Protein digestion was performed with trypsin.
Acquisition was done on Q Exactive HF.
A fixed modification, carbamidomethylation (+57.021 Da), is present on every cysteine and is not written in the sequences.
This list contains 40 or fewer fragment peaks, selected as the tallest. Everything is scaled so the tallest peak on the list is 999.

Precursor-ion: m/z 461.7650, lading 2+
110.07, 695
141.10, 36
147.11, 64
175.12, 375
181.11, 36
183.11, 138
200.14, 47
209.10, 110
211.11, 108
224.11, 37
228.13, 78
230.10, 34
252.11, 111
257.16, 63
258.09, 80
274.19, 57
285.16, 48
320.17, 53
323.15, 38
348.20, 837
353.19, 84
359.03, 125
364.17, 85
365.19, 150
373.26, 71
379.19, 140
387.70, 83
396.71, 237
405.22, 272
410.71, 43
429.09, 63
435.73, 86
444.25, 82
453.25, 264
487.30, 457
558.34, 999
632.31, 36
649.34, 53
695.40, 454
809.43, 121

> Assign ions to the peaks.
y1 = 175.12, y2 = 274.19, y3 = 373.26, y4 = 487.30, y5 = 558.34, y6 = 695.40, y6²⁺ = 348.20, y7 = 809.43, y7²⁺ = 405.22, b2 = 228.13, b3 = 365.19, b6 = 649.34, y2-NH3 = 257.16, y7-NH3²⁺ = 396.71, b2-NH3 = 211.11, b6-NH3 = 632.31, a2 = 200.14, parent-NH3²⁺ = 453.25, int. HA-CO = 181.11, int. HA = 209.10, int. NH-CO = 224.11, int. NH = 252.11, int. ANV = 285.16, int. NHA = 323.15, immonium H = 110.07

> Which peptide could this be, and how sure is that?
LNHANVVR
P(correct): 0.99

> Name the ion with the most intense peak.
m/z 558.34 is labelled y5, which refers to the last 5 residues (ANVVR), charge 1+.

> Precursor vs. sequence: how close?
With a calculated m/z of 461.7645, the error comes to +1.1 ppm.

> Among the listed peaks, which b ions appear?
b2, b3 and b6.